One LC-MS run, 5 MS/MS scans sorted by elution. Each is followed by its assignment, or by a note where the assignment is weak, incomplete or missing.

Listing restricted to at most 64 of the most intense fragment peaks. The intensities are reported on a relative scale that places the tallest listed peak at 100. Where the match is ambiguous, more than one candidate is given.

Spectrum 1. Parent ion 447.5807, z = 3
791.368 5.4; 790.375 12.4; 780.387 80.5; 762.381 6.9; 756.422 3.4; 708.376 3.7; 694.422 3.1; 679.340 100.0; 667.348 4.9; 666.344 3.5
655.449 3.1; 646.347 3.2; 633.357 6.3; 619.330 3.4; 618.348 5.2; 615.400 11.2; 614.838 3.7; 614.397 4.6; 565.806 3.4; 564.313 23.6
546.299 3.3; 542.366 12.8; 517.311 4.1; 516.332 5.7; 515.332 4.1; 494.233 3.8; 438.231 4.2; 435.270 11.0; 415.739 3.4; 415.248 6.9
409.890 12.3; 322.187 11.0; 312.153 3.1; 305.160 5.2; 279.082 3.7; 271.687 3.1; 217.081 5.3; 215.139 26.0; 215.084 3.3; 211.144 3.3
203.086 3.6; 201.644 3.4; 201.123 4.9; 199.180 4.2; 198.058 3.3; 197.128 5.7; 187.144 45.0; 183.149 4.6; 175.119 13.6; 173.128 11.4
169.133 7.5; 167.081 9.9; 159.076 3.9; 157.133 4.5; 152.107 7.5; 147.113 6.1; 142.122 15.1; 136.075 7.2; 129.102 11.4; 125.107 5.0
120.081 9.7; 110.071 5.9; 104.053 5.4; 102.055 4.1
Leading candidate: IPLEEIEDVKR, strong
Elemental formula: C59H101N15O20
Mass error: -10.8 ppm
Peak annotations:
791.368 5.4 = none; 790.375 12.4 = none; 780.387 80.5 = none; 762.381 6.9 = none; 756.422 3.4 = none; 708.376 3.7 = none; 694.422 3.1 = none; 679.340 100.0 = none; 667.348 4.9 = none; 666.344 3.5 = none
655.449 3.1 = none; 646.347 3.2 = y5; 633.357 6.3 = none; 619.330 3.4 = none; 618.348 5.2 = none; 615.400 11.2 = none; 614.838 3.7 = none; 614.397 4.6 = none; 565.806 3.4 = y9 2+; 564.313 23.6 = none
546.299 3.3 = none; 542.366 12.8 = none; 517.311 4.1 = y4; 516.332 5.7 = none; 515.332 4.1 = none; 494.233 3.8 = none; 438.231 4.2 = none; 435.270 11.0 = none; 415.739 3.4 = none; 415.248 6.9 = none
409.890 12.3 = y10 3+; 322.187 11.0 = none; 312.153 3.1 = none; 305.160 5.2 = none; 279.082 3.7 = none; 271.687 3.1 = none; 217.081 5.3 = none; 215.139 26.0 = none; 215.084 3.3 = none; 211.144 3.3 = b2
203.086 3.6 = none; 201.644 3.4 = y3 2+; 201.123 4.9 = none; 199.180 4.2 = none; 198.058 3.3 = none; 197.128 5.7 = none; 187.144 45.0 = none; 183.149 4.6 = a2; 175.119 13.6 = y1; 173.128 11.4 = none
169.133 7.5 = none; 167.081 9.9 = none; 159.076 3.9 = none; 157.133 4.5 = none; 152.107 7.5 = none; 147.113 6.1 = none; 142.122 15.1 = none; 136.075 7.2 = none; 129.102 11.4 = none; 125.107 5.0 = none
120.081 9.7 = none; 110.071 5.9 = none; 104.053 5.4 = none; 102.055 4.1 = imm. E
Probable co-eluting peptide: LTDEIFR [z=2] - b2 215.139, y2 322.187, y3 435.270, y4 564.313, y5 679.340, y6 780.387

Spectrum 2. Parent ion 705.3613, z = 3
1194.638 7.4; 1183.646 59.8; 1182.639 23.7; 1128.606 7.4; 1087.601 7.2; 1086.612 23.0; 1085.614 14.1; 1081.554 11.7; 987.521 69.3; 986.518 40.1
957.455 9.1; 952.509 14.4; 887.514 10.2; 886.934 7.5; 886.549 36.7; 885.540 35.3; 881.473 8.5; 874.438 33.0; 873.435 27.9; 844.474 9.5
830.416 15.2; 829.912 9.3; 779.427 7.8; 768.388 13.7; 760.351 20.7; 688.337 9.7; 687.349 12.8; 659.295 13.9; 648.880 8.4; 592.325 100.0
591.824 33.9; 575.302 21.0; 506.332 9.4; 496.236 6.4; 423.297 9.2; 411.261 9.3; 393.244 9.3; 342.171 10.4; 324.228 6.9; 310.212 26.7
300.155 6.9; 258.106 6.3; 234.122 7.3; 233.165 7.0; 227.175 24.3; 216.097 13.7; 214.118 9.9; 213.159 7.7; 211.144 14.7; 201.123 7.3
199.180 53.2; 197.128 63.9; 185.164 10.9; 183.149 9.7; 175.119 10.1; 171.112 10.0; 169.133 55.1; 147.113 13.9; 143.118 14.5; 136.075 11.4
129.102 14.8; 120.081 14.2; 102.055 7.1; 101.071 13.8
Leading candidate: VNQIGSLTETLNAIEM[+15.9949]AHR as its M+1 isotope, weak
Peak annotations:
1194.638 7.4 = none; 1183.646 59.8 = none; 1182.639 23.7 = none; 1128.606 7.4 = none; 1087.601 7.2 = none; 1086.612 23.0 = none; 1085.614 14.1 = none; 1081.554 11.7 = none; 987.521 69.3 = none; 986.518 40.1 = none
957.455 9.1 = y8; 952.509 14.4 = none; 887.514 10.2 = none; 886.934 7.5 = none; 886.549 36.7 = none; 885.540 35.3 = none; 881.473 8.5 = none; 874.438 33.0 = none; 873.435 27.9 = none; 844.474 9.5 = none
830.416 15.2 = y15 2+ M+1; 829.912 9.3 = y15 2+; 779.427 7.8 = none; 768.388 13.7 = none; 760.351 20.7 = none; 688.337 9.7 = none; 687.349 12.8 = none; 659.295 13.9 = y5; 648.880 8.4 = none; 592.325 100.0 = none
591.824 33.9 = none; 575.302 21.0 = none; 506.332 9.4 = none; 496.236 6.4 = none; 423.297 9.2 = none; 411.261 9.3 = none; 393.244 9.3 = none; 342.171 10.4 = none; 324.228 6.9 = none; 310.212 26.7 = none
300.155 6.9 = none; 258.106 6.3 = none; 234.122 7.3 = none; 233.165 7.0 = none; 227.175 24.3 = none; 216.097 13.7 = none; 214.118 9.9 = b2; 213.159 7.7 = none; 211.144 14.7 = none; 201.123 7.3 = none
199.180 53.2 = none; 197.128 63.9 = none; 185.164 10.9 = none; 183.149 9.7 = none; 175.119 10.1 = y1; 171.112 10.0 = none; 169.133 55.1 = none; 147.113 13.9 = none; 143.118 14.5 = none; 136.075 11.4 = none
129.102 14.8 = none; 120.081 14.2 = none; 102.055 7.1 = imm. E; 101.071 13.8 = imm. Q
Probable co-eluting peptide: ILPVIITYYADK [z=2] - y1 147.113, b2 227.175, b3 324.228, b4 423.297, y4 496.236, y6 760.351, y7 873.435, y8 986.518, y10 1182.639

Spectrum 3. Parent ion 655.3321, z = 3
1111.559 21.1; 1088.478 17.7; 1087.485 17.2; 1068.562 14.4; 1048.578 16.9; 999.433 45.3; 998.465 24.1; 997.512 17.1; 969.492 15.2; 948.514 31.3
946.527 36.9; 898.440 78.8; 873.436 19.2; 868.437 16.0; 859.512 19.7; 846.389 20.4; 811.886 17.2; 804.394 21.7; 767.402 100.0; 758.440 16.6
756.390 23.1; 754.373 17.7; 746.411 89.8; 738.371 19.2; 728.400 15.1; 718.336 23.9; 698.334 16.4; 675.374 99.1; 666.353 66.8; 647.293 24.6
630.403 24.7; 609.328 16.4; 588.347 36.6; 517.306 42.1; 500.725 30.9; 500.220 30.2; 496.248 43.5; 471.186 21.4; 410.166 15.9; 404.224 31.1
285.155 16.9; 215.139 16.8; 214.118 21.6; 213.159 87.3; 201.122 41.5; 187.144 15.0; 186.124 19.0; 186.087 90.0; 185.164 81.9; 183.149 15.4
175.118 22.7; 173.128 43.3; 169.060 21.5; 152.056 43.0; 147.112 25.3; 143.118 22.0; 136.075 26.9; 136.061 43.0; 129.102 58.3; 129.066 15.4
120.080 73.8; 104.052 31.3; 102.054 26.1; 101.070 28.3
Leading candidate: DGPSAGITM[+15.9949]ATSLASALTQR, strong
Elemental formula: C80H138N24O31S
Mass error: +3.3 ppm
Peak annotations:
1111.559 21.1 = none; 1088.478 17.7 = none; 1087.485 17.2 = none; 1068.562 14.4 = none; 1048.578 16.9 = none; 999.433 45.3 = none; 998.465 24.1 = none; 997.512 17.1 = none; 969.492 15.2 = none; 948.514 31.3 = none
946.527 36.9 = y9; 898.440 78.8 = none; 873.436 19.2 = none; 868.437 16.0 = none; 859.512 19.7 = none; 846.389 20.4 = none; 811.886 17.2 = none; 804.394 21.7 = none; 767.402 100.0 = none; 758.440 16.6 = none
756.390 23.1 = none; 754.373 17.7 = none; 746.411 89.8 = y7; 738.371 19.2 = none; 728.400 15.1 = y7-H2O; 718.336 23.9 = none; 698.334 16.4 = none; 675.374 99.1 = y6; 666.353 66.8 = none; 647.293 24.6 = none
630.403 24.7 = none; 609.328 16.4 = none; 588.347 36.6 = y5; 517.306 42.1 = y4; 500.725 30.9 = none; 500.220 30.2 = none; 496.248 43.5 = none; 471.186 21.4 = none; 410.166 15.9 = b5-H2O; 404.224 31.1 = y3
285.155 16.9 = none; 215.139 16.8 = none; 214.118 21.6 = none; 213.159 87.3 = none; 201.122 41.5 = none; 187.144 15.0 = none; 186.124 19.0 = none; 186.087 90.0 = none; 185.164 81.9 = none; 183.149 15.4 = none
175.118 22.7 = y1; 173.128 43.3 = none; 169.060 21.5 = none; 152.056 43.0 = none; 147.112 25.3 = none; 143.118 22.0 = none; 136.075 26.9 = none; 136.061 43.0 = none; 129.102 58.3 = none; 129.066 15.4 = none
120.080 73.8 = none; 104.052 31.3 = imm. M; 102.054 26.1 = none; 101.070 28.3 = imm. Q
Probable co-eluting peptide: GQVTELGAVNVMTGIYTGR [z=3] - b2 186.087, b3 285.155, y4 496.248, y5 609.328, y6 666.353, b8 756.390, y7 767.402, y8 898.440, b10 969.492, y9 997.512, b11 1068.562, y10 1111.559

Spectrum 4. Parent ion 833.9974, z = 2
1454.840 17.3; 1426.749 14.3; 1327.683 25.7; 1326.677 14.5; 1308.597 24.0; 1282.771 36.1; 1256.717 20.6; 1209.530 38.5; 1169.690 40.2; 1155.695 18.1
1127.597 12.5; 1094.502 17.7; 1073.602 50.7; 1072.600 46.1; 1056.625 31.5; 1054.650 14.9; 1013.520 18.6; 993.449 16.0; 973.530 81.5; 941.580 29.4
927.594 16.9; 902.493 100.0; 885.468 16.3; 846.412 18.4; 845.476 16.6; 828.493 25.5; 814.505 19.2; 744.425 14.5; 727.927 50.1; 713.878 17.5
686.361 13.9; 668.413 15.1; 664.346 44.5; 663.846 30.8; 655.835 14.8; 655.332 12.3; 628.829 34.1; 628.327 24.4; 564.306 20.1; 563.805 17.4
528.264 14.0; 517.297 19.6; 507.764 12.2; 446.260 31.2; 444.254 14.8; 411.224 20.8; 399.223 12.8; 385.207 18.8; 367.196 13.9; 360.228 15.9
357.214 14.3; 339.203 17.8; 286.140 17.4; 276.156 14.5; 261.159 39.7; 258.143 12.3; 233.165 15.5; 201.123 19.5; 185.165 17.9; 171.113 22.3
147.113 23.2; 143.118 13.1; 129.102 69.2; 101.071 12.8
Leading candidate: EVGVIDILVNNAGIIK, strong
Elemental formula: C75H131N19O23
Mass error: +8.2 ppm
Peak annotations:
1454.840 17.3 = none; 1426.749 14.3 = none; 1327.683 25.7 = none; 1326.677 14.5 = none; 1308.597 24.0 = none; 1282.771 36.1 = y12; 1256.717 20.6 = none; 1209.530 38.5 = none; 1169.690 40.2 = y11; 1155.695 18.1 = none
1127.597 12.5 = none; 1094.502 17.7 = none; 1073.602 50.7 = none; 1072.600 46.1 = none; 1056.625 31.5 = none; 1054.650 14.9 = none; 1013.520 18.6 = none; 993.449 16.0 = none; 973.530 81.5 = none; 941.580 29.4 = y9
927.594 16.9 = none; 902.493 100.0 = none; 885.468 16.3 = none; 846.412 18.4 = none; 845.476 16.6 = none; 828.493 25.5 = y8; 814.505 19.2 = none; 744.425 14.5 = none; 727.927 50.1 = none; 713.878 17.5 = none
686.361 13.9 = none; 668.413 15.1 = none; 664.346 44.5 = none; 663.846 30.8 = none; 655.835 14.8 = none; 655.332 12.3 = none; 628.829 34.1 = none; 628.327 24.4 = none; 564.306 20.1 = none; 563.805 17.4 = none
528.264 14.0 = none; 517.297 19.6 = none; 507.764 12.2 = none; 446.260 31.2 = none; 444.254 14.8 = none; 411.224 20.8 = none; 399.223 12.8 = none; 385.207 18.8 = b4; 367.196 13.9 = b4-H2O; 360.228 15.9 = none
357.214 14.3 = a4; 339.203 17.8 = none; 286.140 17.4 = b3; 276.156 14.5 = none; 261.159 39.7 = none; 258.143 12.3 = a3; 233.165 15.5 = none; 201.123 19.5 = a2; 185.165 17.9 = none; 171.113 22.3 = none
147.113 23.2 = y1; 143.118 13.1 = none; 129.102 69.2 = y1-H2O; 101.071 12.8 = none
Probable co-eluting peptide: KLANQLGC[+57.0215]QLEAVVAGTNLAGIEK [z=3] - y2 276.156, y4 446.260, y5 517.297, b6 668.413, y7 744.425, y8 845.476, y9 902.493, y10 973.530, b9 1013.520, y11 1072.600, b12 1326.677

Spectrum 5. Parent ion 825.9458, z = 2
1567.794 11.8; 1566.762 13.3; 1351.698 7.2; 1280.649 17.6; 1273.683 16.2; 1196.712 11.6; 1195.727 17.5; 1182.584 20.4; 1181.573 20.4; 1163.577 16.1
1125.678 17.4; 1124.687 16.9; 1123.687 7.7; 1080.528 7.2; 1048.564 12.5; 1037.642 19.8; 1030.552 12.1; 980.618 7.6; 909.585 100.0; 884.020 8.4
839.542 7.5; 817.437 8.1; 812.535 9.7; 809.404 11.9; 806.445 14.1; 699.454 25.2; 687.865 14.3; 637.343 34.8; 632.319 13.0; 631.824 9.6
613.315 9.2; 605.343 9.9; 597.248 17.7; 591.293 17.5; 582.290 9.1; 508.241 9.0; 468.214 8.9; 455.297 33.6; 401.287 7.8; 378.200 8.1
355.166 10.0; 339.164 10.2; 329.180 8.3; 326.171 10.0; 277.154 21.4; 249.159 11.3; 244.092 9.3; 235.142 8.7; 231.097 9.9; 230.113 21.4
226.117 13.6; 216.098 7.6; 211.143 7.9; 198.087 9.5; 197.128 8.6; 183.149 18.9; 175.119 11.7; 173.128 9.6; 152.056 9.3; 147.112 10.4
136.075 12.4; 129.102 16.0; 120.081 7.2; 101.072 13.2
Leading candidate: LYTPQEISAM[+15.9949]ILQK, strong
Elemental formula: C74H123N17O23S
Mass error: +4.4 ppm
Peak annotations:
1567.794 11.8 = none; 1566.762 13.3 = none; 1351.698 7.2 = none; 1280.649 17.6 = none; 1273.683 16.2 = y11; 1196.712 11.6 = none; 1195.727 17.5 = none; 1182.584 20.4 = none; 1181.573 20.4 = none; 1163.577 16.1 = none
1125.678 17.4 = none; 1124.687 16.9 = none; 1123.687 7.7 = none; 1080.528 7.2 = none; 1048.564 12.5 = y9; 1037.642 19.8 = none; 1030.552 12.1 = y9-H2O; 980.618 7.6 = none; 909.585 100.0 = none; 884.020 8.4 = none
839.542 7.5 = none; 817.437 8.1 = precursor-NH3 2+; 812.535 9.7 = none; 809.404 11.9 = none; 806.445 14.1 = y7; 699.454 25.2 = none; 687.865 14.3 = y12 2+; 637.343 34.8 = y11 2+; 632.319 13.0 = none; 631.824 9.6 = none
613.315 9.2 = none; 605.343 9.9 = y11-CH4SO 2+; 597.248 17.7 = none; 591.293 17.5 = none; 582.290 9.1 = none; 508.241 9.0 = none; 468.214 8.9 = none; 455.297 33.6 = none; 401.287 7.8 = none; 378.200 8.1 = b3
355.166 10.0 = none; 339.164 10.2 = none; 329.180 8.3 = none; 326.171 10.0 = none; 277.154 21.4 = b2; 249.159 11.3 = a2; 244.092 9.3 = none; 235.142 8.7 = none; 231.097 9.9 = none; 230.113 21.4 = none
226.117 13.6 = none; 216.098 7.6 = none; 211.143 7.9 = none; 198.087 9.5 = none; 197.128 8.6 = none; 183.149 18.9 = none; 175.119 11.7 = none; 173.128 9.6 = none; 152.056 9.3 = none; 147.112 10.4 = y1
136.075 12.4 = imm. Y; 129.102 16.0 = y1-H2O; 120.081 7.2 = none; 101.072 13.2 = imm. Q

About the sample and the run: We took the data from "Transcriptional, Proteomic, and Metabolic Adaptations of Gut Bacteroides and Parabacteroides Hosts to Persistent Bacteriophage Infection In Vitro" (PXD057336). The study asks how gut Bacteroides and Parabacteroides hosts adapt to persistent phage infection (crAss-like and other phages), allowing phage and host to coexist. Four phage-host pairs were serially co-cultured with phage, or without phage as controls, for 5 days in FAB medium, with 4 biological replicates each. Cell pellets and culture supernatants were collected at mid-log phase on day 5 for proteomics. Cleaved with trypsin. Peptides were fragmented with HCD and the spectra were recorded on Orbitrap Exploris 480.